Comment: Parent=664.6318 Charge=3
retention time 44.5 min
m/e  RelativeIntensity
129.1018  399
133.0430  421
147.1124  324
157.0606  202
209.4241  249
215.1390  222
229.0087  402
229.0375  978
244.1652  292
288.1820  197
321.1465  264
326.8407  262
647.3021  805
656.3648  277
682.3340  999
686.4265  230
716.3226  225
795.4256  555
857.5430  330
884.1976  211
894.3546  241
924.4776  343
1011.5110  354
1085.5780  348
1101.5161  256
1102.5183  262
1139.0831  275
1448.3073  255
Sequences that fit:
  KSSDASAC[Carbamidomethyl]SSSEISDSFVK: 90%
PTMs: carbamidomethylation on C8
Molecular formula: C80H130N22O35S
Calculated mass: 1990.8790 Da
Precursor error: -2.7 ppm
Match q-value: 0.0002
Source protein: Isoform 6 of cAMP-dependent protein kinase catalytic subunit beta (PRKACB, P22694-6)
Protein's organism: Homo sapiens
Observed mass: 1990.874 Da
Labelled peaks:
147.1124 → y1+
682.3340 → y6+
795.4256 → y7+
924.4776 → y8+
1011.5110 → y9+
647.3021 → b7+
894.3546 → b9+
129.1018 → y1-H2O+
133.0430 → imm. C(cam)

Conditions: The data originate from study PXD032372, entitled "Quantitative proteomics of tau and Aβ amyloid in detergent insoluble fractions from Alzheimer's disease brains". Sample organism: Homo sapiens. Sample conditions: material: frontal cortex; clinical group: Alzheimer's disease. The protein sample was treated with trypsin for digestion. How were the spectra acquired? On Orbitrap Eclipse, using HCD.